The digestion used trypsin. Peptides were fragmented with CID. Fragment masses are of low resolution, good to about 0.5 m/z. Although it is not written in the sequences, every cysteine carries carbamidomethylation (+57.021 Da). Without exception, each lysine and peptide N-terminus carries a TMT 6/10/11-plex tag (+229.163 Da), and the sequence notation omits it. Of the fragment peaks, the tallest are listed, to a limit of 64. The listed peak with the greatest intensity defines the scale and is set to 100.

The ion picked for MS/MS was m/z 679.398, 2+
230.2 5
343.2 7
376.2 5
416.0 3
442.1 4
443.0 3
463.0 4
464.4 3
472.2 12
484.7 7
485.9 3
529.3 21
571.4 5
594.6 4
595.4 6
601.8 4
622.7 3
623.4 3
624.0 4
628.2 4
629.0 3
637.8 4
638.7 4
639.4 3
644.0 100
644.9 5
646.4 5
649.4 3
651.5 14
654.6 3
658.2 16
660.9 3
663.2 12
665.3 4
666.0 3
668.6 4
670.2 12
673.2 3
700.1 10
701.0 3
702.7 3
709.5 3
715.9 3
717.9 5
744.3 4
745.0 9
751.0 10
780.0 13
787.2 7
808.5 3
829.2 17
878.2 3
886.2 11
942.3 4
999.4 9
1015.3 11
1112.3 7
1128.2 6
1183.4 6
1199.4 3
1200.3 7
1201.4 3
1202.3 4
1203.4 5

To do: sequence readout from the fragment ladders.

Precursor m/z 679.398, charge 2+, neutral mass 1356.781 Da.

y ions, from the C-terminus, starting at water plus a proton (19.018):
y? 416.0: +397.0 = an unassigned stretch
y? 529.3: +113.3 = L/I
y? 658.2: +128.9 = E
y? 787.2: +129.0 = E
y? 886.2: +99.0 = V
y? 1015.3: +129.1 = E
From the last y ion to the whole peptide (MH+): 342.5 = L/I with the terminal +229.16

b-ion ladder, read starting at the N-terminus, from a single proton (1.007):
b1 343.2: +342.2 = L/I with the terminal +229.16
b2 472.2: +129.0 = E
b3 571.4: +99.2 = V
b4 700.1: +128.7 = E
b5 829.2: +129.1 = E
b6 942.3: +113.1 = L/I
b7 999.4: +57.1 = G
b8 1112.3: +112.9 = L/I
b9 1183.4: +71.1 = A
Subtracting water and the last b ion from MH+: 156.4 = R

The match is the peptide LEVEELGLAR. Its calculated mass is 1356.782 Da. The mass differences alone cannot distinguish L from I.

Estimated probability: 0.99
Annotated peaks:
  343.2 b1
  416.0 y4
  472.2 b2
  529.3 y5
  571.4 b3
  658.2 y6
  670.2 precursor-H2O++
  700.1 b4
  701.0 b4 isotope
  787.2 y7
  829.2 b5
  886.2 y8
  942.3 b6
  999.4 b7
  1015.3 y9
  1112.3 b8
  1183.4 b9